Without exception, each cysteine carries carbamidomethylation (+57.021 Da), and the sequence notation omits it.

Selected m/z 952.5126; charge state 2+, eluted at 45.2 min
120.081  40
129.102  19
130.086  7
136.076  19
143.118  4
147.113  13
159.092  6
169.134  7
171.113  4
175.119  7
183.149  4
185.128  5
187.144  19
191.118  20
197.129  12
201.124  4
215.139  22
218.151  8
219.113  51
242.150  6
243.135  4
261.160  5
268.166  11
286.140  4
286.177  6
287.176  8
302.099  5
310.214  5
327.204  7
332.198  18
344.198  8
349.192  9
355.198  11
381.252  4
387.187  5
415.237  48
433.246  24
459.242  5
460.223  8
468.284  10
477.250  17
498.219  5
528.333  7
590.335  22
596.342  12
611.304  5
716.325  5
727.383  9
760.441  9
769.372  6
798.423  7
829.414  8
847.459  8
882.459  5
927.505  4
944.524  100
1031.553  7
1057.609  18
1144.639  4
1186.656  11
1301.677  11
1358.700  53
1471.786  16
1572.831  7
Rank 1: FALTIGDELPSGIIQMAK, probability 99%
Modifications: none
Error: -1.0 ppm
Share of listed intensity explained: 82%
Bonds covered: 14 of 17
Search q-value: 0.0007
Precursor neutral mass: 1903.011 Da
Assigned peaks:
147.11: y1
218.15: y2
349.19: y3
477.25: y4
590.34: y5
760.44: y7
944.52: y9
1057.61: y10
1186.66: y11
1301.68: y12
1358.70: y13
1471.79: y14
1572.83: y15
219.11: b2
332.20: b3
433.25: b4
129.10: y1-H2O
130.09: y1-NH3
201.12: y2-NH3
459.24: y4-H2O
460.22: y4-NH3
927.51: y9-NH3
415.24: b4-H2O
829.41: b8-H2O
191.12: a2
143.12: internal-IG-CO
171.11: internal-IG
185.13: internal-AL
187.14: internal-LT-CO
197.13: internal-LT-H2O
215.14: internal-LT
242.15: internal-IQ
243.14: internal-EL
268.17: internal-ALT-H2O
286.14: internal-IGD
286.18: internal-ALT
302.10: internal-GDE
355.20: internal-LPSG
387.19: internal-TIGD
468.28: internal-PSGII
596.34: internal-PSGIIQ
120.08: immonium F

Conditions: The peptides result from digestion with trypsin. Instrument = Q Exactive HF; fragmentation = HCD.